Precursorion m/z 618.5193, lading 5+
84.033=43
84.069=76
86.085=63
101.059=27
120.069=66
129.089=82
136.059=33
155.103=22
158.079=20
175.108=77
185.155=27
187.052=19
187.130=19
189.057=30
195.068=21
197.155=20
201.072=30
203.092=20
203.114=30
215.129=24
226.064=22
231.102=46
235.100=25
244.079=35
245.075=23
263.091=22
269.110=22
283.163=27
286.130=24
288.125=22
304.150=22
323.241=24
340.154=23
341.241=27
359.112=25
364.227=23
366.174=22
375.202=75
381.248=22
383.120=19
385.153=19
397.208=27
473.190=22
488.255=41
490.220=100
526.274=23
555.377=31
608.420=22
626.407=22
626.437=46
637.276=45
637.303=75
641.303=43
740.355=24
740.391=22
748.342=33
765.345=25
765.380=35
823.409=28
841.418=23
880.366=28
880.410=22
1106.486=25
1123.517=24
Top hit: KVILTAPGKNEDVTIVMGVNEDQFDAER 0.60
Measured neutral mass: 3087.560 Da
Assigned peaks:
b3-H2O 323.241
y3 375.202
y4-NH3 473.190
y4 490.220
b5 555.377
b6-H2O 608.420
b6 626.407
y5 637.303
y6 765.345
y7 880.366

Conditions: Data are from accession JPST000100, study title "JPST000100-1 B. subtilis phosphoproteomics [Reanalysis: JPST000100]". Organism: Bacillus subtilis. Experimental condition: extract: phosphopeptide enrichment. The enzyme used for digestion was trypsin. Acquisition instrument: TripleTOF 5600.